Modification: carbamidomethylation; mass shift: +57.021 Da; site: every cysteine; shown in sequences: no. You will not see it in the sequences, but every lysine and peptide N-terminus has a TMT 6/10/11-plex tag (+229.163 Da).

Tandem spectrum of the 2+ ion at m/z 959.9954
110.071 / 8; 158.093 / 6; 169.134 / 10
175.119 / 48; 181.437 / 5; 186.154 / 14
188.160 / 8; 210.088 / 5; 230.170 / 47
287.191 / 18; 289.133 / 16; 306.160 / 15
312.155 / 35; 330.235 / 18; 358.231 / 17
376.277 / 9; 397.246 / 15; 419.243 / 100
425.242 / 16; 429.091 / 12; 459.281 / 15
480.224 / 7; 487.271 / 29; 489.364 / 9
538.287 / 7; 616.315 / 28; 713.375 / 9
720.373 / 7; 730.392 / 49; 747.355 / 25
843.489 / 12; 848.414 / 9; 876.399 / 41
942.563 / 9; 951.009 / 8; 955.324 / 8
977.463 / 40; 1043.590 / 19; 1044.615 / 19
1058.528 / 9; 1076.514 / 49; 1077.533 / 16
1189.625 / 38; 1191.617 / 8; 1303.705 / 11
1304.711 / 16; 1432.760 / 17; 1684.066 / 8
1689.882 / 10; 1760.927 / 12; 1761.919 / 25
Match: GAEEMETVIPVDIMR (99%)
Mods: only the fixed ones; Theoretical neutral mass: 1917.9743 Da; Precursor error: +1.0 ppm; Matched intensity: 60%; Cleavages seen: 11 of 14; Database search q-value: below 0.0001; From protein: Parkinson disease protein 7 homolog (Park7, O88767); Species: Rattus norvegicus; Neutral mass: 1917.976 Da
Labelled peaks: 158.093 is y1-NH3, 175.119 is y1, 230.170 is whole tag, 287.191 is b1, 289.133 is y2-NH3, 306.160 is y2, 312.155 is PVD internal, 330.235 is a2, 358.231 is b2, 419.243 is y3, 425.242 is IPVD internal, 459.281 is a3, 487.271 is b3, 616.315 is b4, 730.392 is y6, 747.355 is b5, 876.399 is b6, 1043.590 is y9, 1076.514 is b8

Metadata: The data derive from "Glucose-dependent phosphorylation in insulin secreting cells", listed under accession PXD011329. The sample material stems from Rattus norvegicus. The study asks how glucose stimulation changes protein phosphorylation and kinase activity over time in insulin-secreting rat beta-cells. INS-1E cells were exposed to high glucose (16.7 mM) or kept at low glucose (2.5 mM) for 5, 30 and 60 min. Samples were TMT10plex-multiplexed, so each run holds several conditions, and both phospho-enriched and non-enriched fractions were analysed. Experimental condition: strain: INS-1E; material: cell lysate; medium: Krebs-Ringer bicarbonate HEPES buffer; multiplexed conditions: high glucose 16.7 mM and low glucose 2.5 mM at 5, 30 and 60 min. Proteolysis was carried out with trypsin. The instrument used was LTQ Orbitrap Elite.